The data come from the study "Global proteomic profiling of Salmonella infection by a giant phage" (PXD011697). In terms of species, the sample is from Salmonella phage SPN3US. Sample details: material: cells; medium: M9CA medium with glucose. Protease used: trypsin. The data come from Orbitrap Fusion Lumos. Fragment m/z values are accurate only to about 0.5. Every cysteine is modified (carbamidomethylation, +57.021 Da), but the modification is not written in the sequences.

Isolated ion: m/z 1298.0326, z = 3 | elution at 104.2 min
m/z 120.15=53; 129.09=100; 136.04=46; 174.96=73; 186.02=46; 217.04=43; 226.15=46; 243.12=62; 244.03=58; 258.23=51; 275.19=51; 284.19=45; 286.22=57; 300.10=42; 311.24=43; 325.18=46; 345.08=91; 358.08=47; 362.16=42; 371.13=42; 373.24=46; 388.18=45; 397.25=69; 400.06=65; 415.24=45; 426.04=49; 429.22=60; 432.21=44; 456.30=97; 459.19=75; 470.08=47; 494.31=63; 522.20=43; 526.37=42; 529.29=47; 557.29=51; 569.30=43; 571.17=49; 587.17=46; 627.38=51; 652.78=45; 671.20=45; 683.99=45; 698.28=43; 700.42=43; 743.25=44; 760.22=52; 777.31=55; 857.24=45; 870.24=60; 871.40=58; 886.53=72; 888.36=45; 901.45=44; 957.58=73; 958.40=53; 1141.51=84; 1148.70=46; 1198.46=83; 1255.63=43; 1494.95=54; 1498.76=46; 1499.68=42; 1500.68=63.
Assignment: FTNENGNKPPVSLIVGREDNLVPFIAIAGEIQGVGAR
P(correct): 90%
Elemental formula: C173H279N49O53 | Theoretical neutral mass: 3891.0643 Da | Precursor mass error: +3.0 ppm | Bonds covered: 9 of 36 | Protein: Uncharacterized protein (SPN3US_0029, G5DEC2) | Protein positions: 83-119 | Species: Salmonella phage | Order taken from the database: F1-N7, K8-V11, S12-V22, P23-I27, G29-E30, G33-A36
Assignments:
ion	m/z
F immonium	120.15
y1	174.96
y5	459.19
y6-H2O	569.30
y6	587.17
y7	700.42
b7	777.31
y9	886.53
y10	957.58
y10 iso1	958.40
y12 or y22(2+)	1141.51
b11	1198.46
y15	1498.76
y15 iso1	1499.68